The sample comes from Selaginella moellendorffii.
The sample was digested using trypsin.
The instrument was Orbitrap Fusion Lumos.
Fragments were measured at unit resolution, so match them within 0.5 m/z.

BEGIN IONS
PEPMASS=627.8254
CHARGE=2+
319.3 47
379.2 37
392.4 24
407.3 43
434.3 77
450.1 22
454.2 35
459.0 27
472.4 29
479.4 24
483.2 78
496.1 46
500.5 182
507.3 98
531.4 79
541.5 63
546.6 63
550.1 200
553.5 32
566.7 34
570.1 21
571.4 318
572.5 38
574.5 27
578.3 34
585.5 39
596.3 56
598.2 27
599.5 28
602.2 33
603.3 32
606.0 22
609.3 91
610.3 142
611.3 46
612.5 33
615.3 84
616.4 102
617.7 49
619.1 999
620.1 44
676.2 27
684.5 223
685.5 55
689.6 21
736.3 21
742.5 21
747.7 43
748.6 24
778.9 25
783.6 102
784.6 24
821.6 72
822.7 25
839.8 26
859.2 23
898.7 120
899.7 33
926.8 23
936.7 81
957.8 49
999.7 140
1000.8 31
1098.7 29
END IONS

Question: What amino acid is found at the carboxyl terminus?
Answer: Arginine, symbol R.

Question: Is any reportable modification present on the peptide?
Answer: No.

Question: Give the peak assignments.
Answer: 319.3 y3 +SGR | 434.3 y4 +D | 783.6 y7 +VIH | 392.4 y7++ | 898.7 y8 +D | 999.7 y9 +T | 500.5 y9++ | 1098.7 y10 +V | 550.1 y10++ | 599.5 y11++ +V | 472.4 b5 | 821.6 b8 +VIH | 936.7 b9 +D | 571.4 y5 or b6 | 684.5 y6 or b7 | 619.1 precursor-H2O++ | 784.6 y7 isotope | 822.7 b8 isotope | 899.7 y8 isotope | 1000.8 y9 isotope

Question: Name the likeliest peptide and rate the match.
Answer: GVVTDVIHDSGR
Probability: 0.99